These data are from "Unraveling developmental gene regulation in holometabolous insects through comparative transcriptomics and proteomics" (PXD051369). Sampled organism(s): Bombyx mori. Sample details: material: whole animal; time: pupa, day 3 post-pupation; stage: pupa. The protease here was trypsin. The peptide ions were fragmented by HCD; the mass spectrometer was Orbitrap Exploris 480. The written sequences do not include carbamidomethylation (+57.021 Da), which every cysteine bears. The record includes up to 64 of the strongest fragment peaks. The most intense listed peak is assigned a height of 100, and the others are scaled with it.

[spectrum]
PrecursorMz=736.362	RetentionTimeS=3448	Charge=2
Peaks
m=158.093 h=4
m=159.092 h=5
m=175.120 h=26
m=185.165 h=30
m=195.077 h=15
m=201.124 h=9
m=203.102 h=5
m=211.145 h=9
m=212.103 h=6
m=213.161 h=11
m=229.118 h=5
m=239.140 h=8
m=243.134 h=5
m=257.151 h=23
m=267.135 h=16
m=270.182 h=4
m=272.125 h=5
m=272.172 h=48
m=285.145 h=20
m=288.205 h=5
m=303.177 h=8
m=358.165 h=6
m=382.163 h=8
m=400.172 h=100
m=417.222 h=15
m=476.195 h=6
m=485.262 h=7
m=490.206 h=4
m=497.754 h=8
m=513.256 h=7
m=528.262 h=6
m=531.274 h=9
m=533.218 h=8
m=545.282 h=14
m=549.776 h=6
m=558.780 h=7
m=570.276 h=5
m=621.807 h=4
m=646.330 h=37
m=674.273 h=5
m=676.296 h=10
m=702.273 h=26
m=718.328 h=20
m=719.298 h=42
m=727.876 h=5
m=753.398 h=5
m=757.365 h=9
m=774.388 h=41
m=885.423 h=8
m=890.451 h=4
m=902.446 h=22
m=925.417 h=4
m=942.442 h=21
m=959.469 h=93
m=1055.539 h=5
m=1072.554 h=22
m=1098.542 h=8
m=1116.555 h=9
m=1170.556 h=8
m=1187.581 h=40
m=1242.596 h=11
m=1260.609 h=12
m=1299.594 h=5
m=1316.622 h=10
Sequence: [Acetyl]-LEDLGQQTQNQR, probability 80%
Neutral mass: 1470.709 Da
Peak identities:
400.172: b3
959.469: y8
774.388: y6
1187.581: y10
646.330: y5
175.120: y1
257.151: a2
902.446: y7
1072.554: y9
942.442: y8-17
285.145: b2
267.135: b2-18
417.222: y3
545.282: y4
1316.622: y11
757.365: y6-17
201.124: int. DL-28
885.423: y7-17
303.177: y2
382.163: b3-18
1170.556: y10-17
485.262: a4
513.256: b4
358.165: int. EDL
570.276: b5
229.118: int. DL
1299.594: y11-17
158.093: y1-17